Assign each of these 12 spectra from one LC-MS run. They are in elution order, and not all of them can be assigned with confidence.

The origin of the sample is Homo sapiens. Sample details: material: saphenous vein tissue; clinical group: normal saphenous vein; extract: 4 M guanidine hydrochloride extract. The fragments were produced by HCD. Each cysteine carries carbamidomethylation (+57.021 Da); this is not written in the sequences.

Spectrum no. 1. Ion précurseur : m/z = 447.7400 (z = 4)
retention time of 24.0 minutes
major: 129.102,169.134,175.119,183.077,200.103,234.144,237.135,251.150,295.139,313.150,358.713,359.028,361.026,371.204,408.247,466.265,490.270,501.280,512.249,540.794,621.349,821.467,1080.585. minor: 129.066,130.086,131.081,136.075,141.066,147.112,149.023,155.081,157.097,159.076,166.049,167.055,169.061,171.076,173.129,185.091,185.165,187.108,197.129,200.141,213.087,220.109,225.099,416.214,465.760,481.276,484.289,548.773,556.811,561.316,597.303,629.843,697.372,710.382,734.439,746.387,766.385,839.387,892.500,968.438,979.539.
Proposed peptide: AQPSQPVTSASLHIHSK
Posterior probability: 99%
Could also be: none
Error: -1.0 ppm | Bonds covered: 13 of 16 | Protein: Tight junction protein 1 (TJP1, Q07157) | Organism: Homo sapiens | Residues whose order the peaks leave open: A1-Q2, S4-Q5, P6-V7
Assigned peaks:
ion	m/z
y1-H2O+	129.102
y1-NH3+	130.086
y1+	147.112
b2-NH3+	183.077
b2+	200.103
y2+	234.144
int(QPS-H2O)	295.139
int(QPS)	313.150
y6-H2O++	358.713
y3+	371.204
y4+	484.289
y9++	490.270
b5+	512.249
y10++	540.794
y5+	621.349
y12-H2O++	629.843
y6+	734.439
y14++	746.387
y7+	821.467
y8+	892.500
y9+	979.539
y10+	1080.585

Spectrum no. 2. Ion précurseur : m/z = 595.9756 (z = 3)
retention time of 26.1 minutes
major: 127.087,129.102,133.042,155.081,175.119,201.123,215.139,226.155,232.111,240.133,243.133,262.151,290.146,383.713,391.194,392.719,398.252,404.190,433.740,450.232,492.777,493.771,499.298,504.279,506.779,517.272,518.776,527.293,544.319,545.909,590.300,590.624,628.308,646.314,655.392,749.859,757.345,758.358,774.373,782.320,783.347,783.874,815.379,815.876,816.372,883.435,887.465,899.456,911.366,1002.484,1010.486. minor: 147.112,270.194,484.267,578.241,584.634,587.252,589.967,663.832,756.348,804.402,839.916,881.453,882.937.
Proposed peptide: RLQEKEDLQELNDR
Posterior probability: 99%
Could also be: none
Error: +1.8 ppm | Bonds covered: 12 of 13 | Protein: Prelamin-A/C (LMNA, P02545) | Organism: Homo sapiens | Residues whose order the peaks leave open: R1-L2
Assigned peaks:
ion	m/z
b2-NH3++	127.087
y1+	175.119
int(EL-CO)	215.139
int(EL)	243.133
b2+	270.194
y2+	290.146
b6-H2O++	383.713
b6++	392.719
b3+	398.252
y3+	404.190
b7++	450.232
a4+	499.298
b8++	506.779
y4+	517.272
b4+	527.293
precursor-H2O+++	589.967
precursor-NH3+++	590.300
y5-H2O+	628.308
y5+	646.314
b5+	655.392
y12-H2O++	749.859
y6-NH3+	757.345
y6+	774.373
b7-H2O+	881.453
y7+	887.465
b7+	899.456
y8+	1002.484

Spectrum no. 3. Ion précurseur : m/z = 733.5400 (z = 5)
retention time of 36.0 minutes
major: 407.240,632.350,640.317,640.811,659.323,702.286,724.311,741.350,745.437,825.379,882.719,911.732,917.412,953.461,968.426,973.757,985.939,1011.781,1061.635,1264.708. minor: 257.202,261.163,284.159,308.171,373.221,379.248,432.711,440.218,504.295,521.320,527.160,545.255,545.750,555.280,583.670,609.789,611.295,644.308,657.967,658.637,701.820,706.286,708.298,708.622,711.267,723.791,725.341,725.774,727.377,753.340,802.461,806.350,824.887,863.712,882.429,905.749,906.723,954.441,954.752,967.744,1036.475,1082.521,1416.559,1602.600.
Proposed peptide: HGLVPQLGESGDSESTVHGEGSADVHQATHSHTSGR
Posterior probability: 99%
Could also be: none
Error: -1.6 ppm | Bonds covered: 19 of 35 | Protein: Synemin (SYNM, O15061) | Organism: Homo sapiens | Residues whose order the peaks leave open: H1-L3, S13-E14, S15-V17, G19-D24, H26-Q27, T29-H30, H32-R36
Assigned peaks:
ion	m/z
b3+	308.171
b7++	373.221
a4+	379.248
b4+	407.240
y8-H2O++	432.711
b5+	504.295
y11++	609.789
b6+	632.350
y6+	644.308
y12++	659.323
b7+	745.437
y22+++	753.340
b8+	802.461
y24+++	825.379
y25+++	863.712
y8+	882.429
y26+++	882.719
y27+++	911.732
y18++	917.412
y9+	953.461
y28+++	954.752
y29+++	973.757
y19++	985.939
b31+++	1036.475

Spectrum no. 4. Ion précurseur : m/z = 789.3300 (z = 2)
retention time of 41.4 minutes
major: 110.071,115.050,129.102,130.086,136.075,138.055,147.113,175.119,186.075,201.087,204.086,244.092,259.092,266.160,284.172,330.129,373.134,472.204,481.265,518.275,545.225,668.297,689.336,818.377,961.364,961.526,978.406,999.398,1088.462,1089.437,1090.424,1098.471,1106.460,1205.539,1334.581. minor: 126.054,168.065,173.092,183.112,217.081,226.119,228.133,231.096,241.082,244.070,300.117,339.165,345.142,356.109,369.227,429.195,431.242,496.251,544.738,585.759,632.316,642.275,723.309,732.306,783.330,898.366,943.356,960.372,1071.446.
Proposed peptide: [+43.0058]-AEEVQCEGNSFHK
Posterior probability: 90%
Could also be: none
Error: -7.7 ppm | Bonds covered: 12 of 12 | Protein: Cysteine and glycine-rich protein 1 (CSRP1, P21291) | Organism: Homo sapiens | Residues whose order the peaks leave open: none
Assigned peaks:
ion	m/z
immonium H	110.071
b1+	115.050
y1-H2O+	129.102
y1-NH3+	130.086
y1+	147.113
int(VQ)	228.133
int(EE-CO)	231.096
int(EE-H2O)	241.082
b2+	244.092
int(EE)	259.092
y2-H2O+	266.160
y2+	284.172
a3+	345.142
b3+	373.134
y3+	431.242
b4+	472.204
y4+	518.275
y9-H2O++	544.738
y9-NH3++	545.225
y5+	632.316
y6+	689.336
y12-H2O++	723.309
y12++	732.306
y7+	818.377
y8+	978.406
y9-H2O+	1088.462
y9-NH3+	1089.437
y9+	1106.460
y10+	1205.539
y11+	1334.581

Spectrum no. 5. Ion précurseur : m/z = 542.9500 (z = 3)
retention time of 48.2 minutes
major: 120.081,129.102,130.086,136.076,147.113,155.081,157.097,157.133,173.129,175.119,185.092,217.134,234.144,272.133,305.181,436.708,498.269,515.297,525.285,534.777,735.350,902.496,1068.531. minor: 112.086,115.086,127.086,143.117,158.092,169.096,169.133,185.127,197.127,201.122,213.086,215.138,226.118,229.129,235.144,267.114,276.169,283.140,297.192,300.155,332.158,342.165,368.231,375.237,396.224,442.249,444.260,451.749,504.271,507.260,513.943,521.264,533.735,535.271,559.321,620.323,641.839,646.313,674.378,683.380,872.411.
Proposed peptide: SPFKVPVHDVTDASK
Posterior probability: 90%
Could also be: none
Error: -8.1 ppm | Bonds covered: 10 of 14 | Protein: Filamin-A (FLNA, P21333) | Organism: Homo sapiens | Residues whose order the peaks leave open: K4-V5, P6-V7, V10-D12
Assigned peaks:
ion	m/z
immonium F	120.081
y1-H2O+	129.102
y1-NH3+	130.086
y1+	147.113
a2+	157.097
b2+	185.092
y2+	234.144
y3+	305.181
b3+	332.158
int(FKV)	375.237
y8++	436.708
b4-H2O+	442.249
b9++	504.271
y14+++	513.943
b5+	559.321
y6+	620.323
y7+	735.350
y8+	872.411
y10+	1068.531

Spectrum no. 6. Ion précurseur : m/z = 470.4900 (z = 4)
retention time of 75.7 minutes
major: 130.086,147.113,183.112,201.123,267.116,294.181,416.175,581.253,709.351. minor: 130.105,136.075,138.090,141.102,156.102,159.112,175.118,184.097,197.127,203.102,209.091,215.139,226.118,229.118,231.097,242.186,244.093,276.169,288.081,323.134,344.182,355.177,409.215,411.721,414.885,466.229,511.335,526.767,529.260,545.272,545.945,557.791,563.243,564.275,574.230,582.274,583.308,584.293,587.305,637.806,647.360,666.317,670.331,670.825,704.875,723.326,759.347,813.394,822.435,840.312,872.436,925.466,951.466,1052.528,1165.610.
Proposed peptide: DLQNN[+0.9840]KITEIKDGDFK
Posterior probability: 60%
Could also be: DLQN[+0.9840]NKITEIKDGDFK (25%); DLQ[+0.9840]NNKITEIKDGDFK (15%)
Protein: Decorin (DCN, P07585) | Organism: Homo sapiens
Assigned peaks (first sequence):
ion	m/z
y1-NH3+	130.086
y1+	147.113
int(IT-H2O)	197.127
a2+	201.123
int(TE-CO)	203.102
int(IT)	215.139
b2+	229.118
int(TE)	231.097
int(KI)	242.186
y2-H2O+	276.169
int(DGD)	288.081
y2+	294.181
int(ITE)	344.182
y6++	355.177
y7++	411.721
int(KDGD)	416.175
y4+	466.229
y9++	526.767
b9++	529.260
y5-H2O+	563.243
y5+	581.253
y10++	583.308
y11++	647.360
y12++	704.875
y6+	709.351
y7+	822.435
y9+	1052.528
y10+	1165.610

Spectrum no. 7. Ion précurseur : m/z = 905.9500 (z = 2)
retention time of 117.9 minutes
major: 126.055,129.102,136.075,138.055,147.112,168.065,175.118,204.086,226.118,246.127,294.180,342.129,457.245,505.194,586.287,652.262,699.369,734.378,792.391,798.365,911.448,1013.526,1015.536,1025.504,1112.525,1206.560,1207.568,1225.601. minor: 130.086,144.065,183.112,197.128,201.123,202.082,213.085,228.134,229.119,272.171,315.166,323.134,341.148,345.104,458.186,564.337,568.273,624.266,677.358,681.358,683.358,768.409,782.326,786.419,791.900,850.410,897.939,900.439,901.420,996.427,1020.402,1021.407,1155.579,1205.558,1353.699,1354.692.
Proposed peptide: LDN[+0.9840]NKISNIPDEYFK
Posterior probability: 85%
Could also be: LDNN[+0.9840]KISNIPDEYFK (15%)
Error: +3.8 ppm | Bonds covered: 12 of 14 | Protein: Lumican (LUM, P51884) | Organism: Homo sapiens | Residues whose order the peaks leave open: L1-D2, P10-D11
Assigned peaks (first sequence):
ion	m/z
y1-H2O+	129.102
y1-NH3+	130.086
immonium Y	136.075
y1+	147.112
a2+	201.123
int(SN)	202.082
int(PD)	213.085
int(NI)	228.134
b2+	229.119
y2+	294.180
int(ISN)	315.166
int(PDE)	342.129
int(DN[+0.9840]N)	345.104
y3+	457.245
b4+	458.186
int(PDEY)	505.194
b5-H2O+	568.273
b5+	586.287
int(PDEYF)	652.262
y11++	677.358
b6-H2O+	681.358
b6+	699.369
y12++	734.378
y13++	791.900
y6+	798.365
b8+	900.439
y7+	911.448
b9+	1013.526
y8+	1025.504
y9+	1112.525
b11+	1225.601
y11+	1353.699
y11+ 13C	1354.692

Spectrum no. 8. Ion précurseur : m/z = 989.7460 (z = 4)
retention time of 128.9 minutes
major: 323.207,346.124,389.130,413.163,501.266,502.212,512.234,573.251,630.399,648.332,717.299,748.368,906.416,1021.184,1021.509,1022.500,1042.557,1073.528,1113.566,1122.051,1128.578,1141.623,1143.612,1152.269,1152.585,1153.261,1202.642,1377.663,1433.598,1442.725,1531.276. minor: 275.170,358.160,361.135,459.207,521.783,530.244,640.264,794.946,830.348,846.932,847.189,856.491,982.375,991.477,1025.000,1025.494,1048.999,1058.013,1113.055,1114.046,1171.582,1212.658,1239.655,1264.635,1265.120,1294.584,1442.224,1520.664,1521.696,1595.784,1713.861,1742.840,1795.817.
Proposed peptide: [+43.0058]-TDELAPPKPPLPEGEVPPPRPPPPEEKDEEFPEQK
Posterior probability: 90%
Could also be: none
Error: +0.5 ppm | Bonds covered: 15 of 34 | Protein: Vinculin (VCL, P18206) | Organism: Homo sapiens | Residues whose order the peaks leave open: T1-E3, P6-K8, P9-L11, P12-E13, G14-E15, P19-R20, P21-D28, P32-E33, Q34-K35
Assigned peaks:
ion	m/z
y2+	275.170
int(PPK)	323.207
int(DEL)	358.160
a3+	361.135
b3+	389.130
int(PEGE)	413.163
y4+	501.266
b4+	502.212
int(PEGEV)	512.234
b5+	573.251
int(PPKPPL)	630.399
y5+	648.332
y19+++	748.368
y7+	906.416
y27+++	1021.184
y17++	1025.000
y17++ 13C	1025.494
y18++	1073.528
y19-H2O++	1113.055
y19-H2O++ 13C	1113.566
y19++	1122.051
y30+++	1128.578
y31+++	1152.269
b31+++	1152.585
y20++	1171.582
b11+	1202.642
y22++	1264.635
y24++	1377.663
y27++	1531.276
b16+	1713.861
y15+	1795.817

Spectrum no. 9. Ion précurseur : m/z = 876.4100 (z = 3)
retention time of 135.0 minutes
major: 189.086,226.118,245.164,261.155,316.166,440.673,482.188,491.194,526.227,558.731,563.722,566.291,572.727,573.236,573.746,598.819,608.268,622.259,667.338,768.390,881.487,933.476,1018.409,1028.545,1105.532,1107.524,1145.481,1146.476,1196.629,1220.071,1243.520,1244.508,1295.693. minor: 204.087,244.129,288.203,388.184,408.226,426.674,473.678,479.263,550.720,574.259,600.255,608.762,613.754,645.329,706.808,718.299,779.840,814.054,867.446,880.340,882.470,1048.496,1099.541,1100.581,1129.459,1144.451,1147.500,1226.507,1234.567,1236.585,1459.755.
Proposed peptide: STPQGQDCGHTYVPAFITTSAFNK
Posterior probability: 99%
Could also be: none
Error: -1.5 ppm | Bonds covered: 12 of 23 | Protein: Somatomedin-B and thrombospondin type-1 domain-containing protein (SBSPON, Q8IVN8) | Organism: Homo sapiens | Residues whose order the peaks leave open: S1-T2, P3-Q4, G5-Y12, P14-A15, N23-K24
Assigned peaks:
ion	m/z
b2+	189.086
y2-NH3+	244.129
y2+	261.155
int(PAF)	316.166
y3+	408.226
y4+	479.263
int(PQGQD)	526.227
y5+	566.291
y11++	598.819
y6+	667.338
y7+	768.390
y8+	881.487
y9+	1028.545
y20++	1107.524
y11+	1196.629
y22++	1220.071
y12+	1295.693

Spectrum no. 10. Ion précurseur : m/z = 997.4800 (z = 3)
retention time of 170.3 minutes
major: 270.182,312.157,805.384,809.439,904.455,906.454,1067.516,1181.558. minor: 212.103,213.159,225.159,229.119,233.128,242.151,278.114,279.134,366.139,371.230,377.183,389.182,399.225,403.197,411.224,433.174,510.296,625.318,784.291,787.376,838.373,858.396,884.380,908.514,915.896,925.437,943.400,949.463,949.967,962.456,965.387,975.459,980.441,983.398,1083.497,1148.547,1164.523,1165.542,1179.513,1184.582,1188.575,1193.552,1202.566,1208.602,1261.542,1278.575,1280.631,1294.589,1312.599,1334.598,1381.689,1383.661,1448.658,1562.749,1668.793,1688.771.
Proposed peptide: GLVEPVDVVDNADGTQTVNYVPSREGPY
Posterior probability: 90%
Could also be: none
Error: -4.1 ppm | Bonds covered: 11 of 27 | Protein: Filamin-A (FLNA, P21333) | Organism: Homo sapiens | Residues whose order the peaks leave open: G1-V3, P5-V8, D10-Q16, P22-G26, P27-Y28
Assigned peaks:
ion	m/z
int(LV)	213.159
int(VE)	229.119
b3+	270.182
int(NY)	278.114
y2+	279.134
int(PVD)	312.157
a4+	371.230
int(VNY)	377.183
b4+	399.225
y7++	403.197
int(PVDV)	411.224
int(PVDVV)	510.296
int(PVDVVD)	625.318
y7-H2O+	787.376
y7+	805.384
b8+	809.439
y8+	904.455
b9+	908.514
y18-H2O++	975.459
y9+	1067.516
y10-NH3+	1164.523
y10+	1181.558
y11+	1280.631
y12+	1381.689

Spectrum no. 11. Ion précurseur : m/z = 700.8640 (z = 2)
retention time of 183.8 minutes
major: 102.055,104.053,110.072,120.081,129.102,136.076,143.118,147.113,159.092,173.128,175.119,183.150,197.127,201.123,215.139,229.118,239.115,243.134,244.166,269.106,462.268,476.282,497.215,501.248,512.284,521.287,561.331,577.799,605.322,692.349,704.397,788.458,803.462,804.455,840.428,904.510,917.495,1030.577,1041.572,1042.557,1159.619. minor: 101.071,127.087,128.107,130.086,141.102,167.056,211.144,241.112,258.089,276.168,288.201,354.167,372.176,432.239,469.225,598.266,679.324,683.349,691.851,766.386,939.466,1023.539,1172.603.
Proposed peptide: DLMHTVVESLTR
Posterior probability: 99%
Could also be: none
Error: +0.4 ppm | Bonds covered: 9 of 11 | Protein: Collagen alpha-1(XIV) chain (COL14A1, Q05707) | Organism: Homo sapiens | Residues whose order the peaks leave open: D1-L2, S9-L10
Assigned peaks:
ion	m/z
immonium E	102.055
immonium M	104.053
immonium H	110.072
y1+	175.119
int(LT-H2O)	197.127
a2+	201.123
int(LT)	215.139
b2+	229.118
int(HT)	239.115
int(MH-CO)	241.112
int(MH)	269.106
y2+	276.168
a4+	469.225
y4+	476.282
b4+	497.215
y9-H2O++	512.284
y9++	521.287
y10-H2O++	577.799
b5+	598.266
y5+	605.322
b6-H2O+	679.324
precursor-H2O++	691.851
precursor-NH3++	692.349
y6+	704.397
y7+	803.462
y8+	904.510
y9-H2O+	1023.539
y9+	1041.572
y10+	1172.603

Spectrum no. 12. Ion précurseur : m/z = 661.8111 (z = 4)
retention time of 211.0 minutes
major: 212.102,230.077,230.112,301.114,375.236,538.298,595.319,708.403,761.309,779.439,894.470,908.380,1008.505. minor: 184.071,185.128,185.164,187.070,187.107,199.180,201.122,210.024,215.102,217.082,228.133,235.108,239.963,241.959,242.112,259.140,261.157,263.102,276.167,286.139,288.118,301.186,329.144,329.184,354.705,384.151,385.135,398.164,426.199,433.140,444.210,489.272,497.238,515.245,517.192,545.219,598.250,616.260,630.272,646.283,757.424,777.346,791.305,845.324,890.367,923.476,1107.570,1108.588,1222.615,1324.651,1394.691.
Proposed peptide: ASAVDAMDFINDATDVNDALGYVTR
Posterior probability: 99%
Could also be: none
Error: +1.1 ppm | Bonds covered: 18 of 24 | Protein: Collagen alpha-1(VI) chain (COL6A1, P12109) | Organism: Homo sapiens | Residues whose order the peaks leave open: A1-A3, I10-D12, A13-T14, T24-R25
Assigned peaks:
ion	m/z
int(AL)	185.128
int(DA)	187.070
int(VD-CO)	187.107
int(VT)	201.122
b3-H2O+	212.102
int(VD)	215.102
int(TD)	217.082
int(IN)	228.133
int(ND)	230.077
b3+	230.112
int(DF-CO)	235.108
y2-NH3+	259.140
int(FI)	261.157
int(DF)	263.102
y2+	276.167
int(AVD)	286.139
int(DAT)	288.118
int(NDA)	301.114
a4+	301.186
int(DVN)	329.144
b4+	329.184
y6++	354.705
y3+	375.236
b5-H2O+	426.199
int(DAMD)	433.140
b5+	444.210
b6-H2O+	497.238
b6+	515.245
y4+	538.298
y5+	595.319
b7+	646.283
y6+	708.403
b8+	761.309
y7+	779.439
b9-H2O+	890.367
y8+	894.470
b9+	908.380
y9+	1008.505
y10+	1107.570
y11+	1222.615
y13+	1394.691